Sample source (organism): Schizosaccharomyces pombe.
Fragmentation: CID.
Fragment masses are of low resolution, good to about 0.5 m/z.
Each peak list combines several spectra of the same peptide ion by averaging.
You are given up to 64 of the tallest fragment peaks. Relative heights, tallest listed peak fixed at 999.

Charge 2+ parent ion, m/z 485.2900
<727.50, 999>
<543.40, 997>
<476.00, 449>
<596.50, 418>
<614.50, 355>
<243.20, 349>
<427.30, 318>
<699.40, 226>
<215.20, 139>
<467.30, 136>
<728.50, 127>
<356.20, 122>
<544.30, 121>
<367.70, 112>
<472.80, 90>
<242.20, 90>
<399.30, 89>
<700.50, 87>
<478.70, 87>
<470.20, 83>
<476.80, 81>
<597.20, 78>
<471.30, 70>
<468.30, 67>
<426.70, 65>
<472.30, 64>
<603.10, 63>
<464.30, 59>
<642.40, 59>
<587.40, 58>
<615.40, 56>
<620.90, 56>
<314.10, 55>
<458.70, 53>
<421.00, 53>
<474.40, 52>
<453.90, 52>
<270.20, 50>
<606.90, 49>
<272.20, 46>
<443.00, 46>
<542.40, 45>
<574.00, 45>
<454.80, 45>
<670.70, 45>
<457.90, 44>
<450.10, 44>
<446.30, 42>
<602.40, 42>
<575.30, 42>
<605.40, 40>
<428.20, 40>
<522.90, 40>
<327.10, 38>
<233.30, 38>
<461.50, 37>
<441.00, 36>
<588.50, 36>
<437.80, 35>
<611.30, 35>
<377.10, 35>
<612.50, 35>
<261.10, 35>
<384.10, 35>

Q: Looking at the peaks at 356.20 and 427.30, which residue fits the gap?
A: The spacing of 71.10 matches alanine (A), whose residue mass is 71.04.

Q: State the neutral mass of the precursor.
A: M = (m/z − 1.00728) × 2 = 968.565 Da.

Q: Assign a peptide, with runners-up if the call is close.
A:
* LELAPSALR	0.99

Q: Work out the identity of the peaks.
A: y4 at 446.30, y5 at 543.40, y6 at 614.50, y7 at 727.50, b2 at 243.20, b3 at 356.20, b4 at 427.30, b6 at 611.30, y2-H2O at 270.20, a2 at 215.20, a4 at 399.30, precursor-H2O++ at 476.00, b4 isotope at 428.20, y5 isotope at 544.30, y6 isotope at 615.40, y7 isotope at 728.50

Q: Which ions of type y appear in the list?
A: y4, y5, y6 and y7.